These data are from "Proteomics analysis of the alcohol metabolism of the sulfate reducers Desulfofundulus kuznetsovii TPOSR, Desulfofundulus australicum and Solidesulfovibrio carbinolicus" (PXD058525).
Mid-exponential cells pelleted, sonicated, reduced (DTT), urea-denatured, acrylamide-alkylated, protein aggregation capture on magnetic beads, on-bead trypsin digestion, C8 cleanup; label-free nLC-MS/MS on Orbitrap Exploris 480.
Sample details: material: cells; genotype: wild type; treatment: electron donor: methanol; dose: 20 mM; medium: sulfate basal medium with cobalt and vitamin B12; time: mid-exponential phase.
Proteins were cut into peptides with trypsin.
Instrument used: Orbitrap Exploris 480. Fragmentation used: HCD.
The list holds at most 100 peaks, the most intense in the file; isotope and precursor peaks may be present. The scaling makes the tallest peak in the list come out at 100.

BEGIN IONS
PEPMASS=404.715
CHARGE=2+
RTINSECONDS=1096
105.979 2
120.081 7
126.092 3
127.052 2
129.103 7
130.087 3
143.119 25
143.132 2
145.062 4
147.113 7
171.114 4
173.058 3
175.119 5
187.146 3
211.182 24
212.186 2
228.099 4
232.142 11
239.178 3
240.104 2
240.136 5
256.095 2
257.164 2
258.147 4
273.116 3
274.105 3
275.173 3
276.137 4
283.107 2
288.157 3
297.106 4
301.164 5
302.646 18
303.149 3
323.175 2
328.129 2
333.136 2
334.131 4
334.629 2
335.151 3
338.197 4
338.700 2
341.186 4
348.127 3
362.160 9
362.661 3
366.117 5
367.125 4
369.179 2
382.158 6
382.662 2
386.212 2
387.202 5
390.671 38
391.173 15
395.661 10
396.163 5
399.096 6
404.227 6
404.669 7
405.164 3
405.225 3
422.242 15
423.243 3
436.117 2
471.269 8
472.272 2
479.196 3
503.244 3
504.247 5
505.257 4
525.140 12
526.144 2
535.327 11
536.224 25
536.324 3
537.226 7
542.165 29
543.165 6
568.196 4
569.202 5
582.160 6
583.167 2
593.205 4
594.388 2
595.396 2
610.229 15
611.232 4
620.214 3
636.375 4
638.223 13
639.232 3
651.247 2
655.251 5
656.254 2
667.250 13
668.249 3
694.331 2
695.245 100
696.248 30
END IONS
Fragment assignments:
m/z 422.242: y3+
m/z 535.327: y4+
m/z 129.103: y1-H2O+
m/z 120.081: imm F
m/z 147.113: y1+
m/z 258.147: y2-NH3+
m/z 145.062: a2+
m/z 636.375: y5+
m/z 338.197: y6-H2O++
m/z 173.058: b2+
m/z 275.173: y2+
m/z 423.243: y3+ M+1
m/z 274.105: b3+
m/z 130.087: y1-NH3+
m/z 338.700: y6-H2O++ M+1
m/z 256.095: b3-H2O+
m/z 257.164: y2-H2O+
m/z 369.179: b4-H2O+
Putative peptide: DGTLFQK
Estimated probability: 0.90
Not ruled out: -
Backbone bonds with an ion: 5 of 6; Source protein: AIPR protein (C3Y92_08610, A0A4P6HK60); Protein positions: 225-231; Order taken from the database: D1-G2